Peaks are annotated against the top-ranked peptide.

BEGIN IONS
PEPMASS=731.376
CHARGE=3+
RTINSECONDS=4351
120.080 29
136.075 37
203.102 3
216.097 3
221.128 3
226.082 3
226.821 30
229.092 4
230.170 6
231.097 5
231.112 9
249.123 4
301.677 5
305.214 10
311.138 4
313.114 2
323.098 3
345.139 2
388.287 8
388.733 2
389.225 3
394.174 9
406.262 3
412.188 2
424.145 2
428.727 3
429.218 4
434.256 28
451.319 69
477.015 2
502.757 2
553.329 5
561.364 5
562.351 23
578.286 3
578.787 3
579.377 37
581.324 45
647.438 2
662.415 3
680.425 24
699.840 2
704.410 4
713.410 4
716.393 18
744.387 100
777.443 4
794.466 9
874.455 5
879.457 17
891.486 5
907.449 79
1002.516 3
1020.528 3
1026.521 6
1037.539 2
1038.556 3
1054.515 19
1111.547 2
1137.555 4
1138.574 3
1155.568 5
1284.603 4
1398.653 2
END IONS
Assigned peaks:
mz,ion
120.080,imm F
136.075,imm Y
203.102,TE-CO internal
216.097,NT internal
221.128,FT-CO internal
229.092,NN internal
231.097,TE internal
231.112,FT-H2O internal
249.123,FT internal
305.214,tag ion
311.138,FY internal
345.139,TEN internal
388.733,y4-H2O^2
389.225,y4-NH3^2
394.174,YFT-H2O internal
406.262,a1
412.188,YFT internal
434.256,b1
451.319,y1
553.329,a2
561.364,y2-H2O
562.351,y2-NH3
579.377,y2
581.324,b2
662.415,y3-H2O
680.425,y3
716.393,a3
744.387,b3
777.443,y4-NH3
794.466,y4
879.457,a4
891.486,y5-NH3
907.449,b4
1020.528,y6-NH3
1026.521,a5
1054.515,b5
1137.555,b6-H2O
1155.568,b6
1284.603,b7
1398.653,b8
Proposed peptides:
#1 [+304.2071]-EFYYFTENNTQK[+304.2071] (99%)
Formula: C89[13C]14H148N18[15N]4O30; Calculated mass: 2191.1083 Da; Explained intensity: 86%; Bonds covered: 11 of 11; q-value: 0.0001; Taxon: Bdellovibrio bacteriovorus; Measured neutral mass: 2191.106 Da; Order taken from the database: none

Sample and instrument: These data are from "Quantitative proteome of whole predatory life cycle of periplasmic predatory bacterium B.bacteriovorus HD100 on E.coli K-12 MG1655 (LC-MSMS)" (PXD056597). The origin of the sample is Bdellovibrio bacteriovorus HD100. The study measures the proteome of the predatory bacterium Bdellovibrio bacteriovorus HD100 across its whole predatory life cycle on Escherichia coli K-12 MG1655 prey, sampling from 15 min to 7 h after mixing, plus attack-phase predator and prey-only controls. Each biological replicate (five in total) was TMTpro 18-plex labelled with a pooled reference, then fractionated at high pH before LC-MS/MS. Conditions of this sample: strain: HD100 and K-12 MG1655; material: cell pellet; genotype: wild type; medium: Ca/HEPES buffer. Enzyme: trypsin. MS used: Orbitrap Fusion Lumos.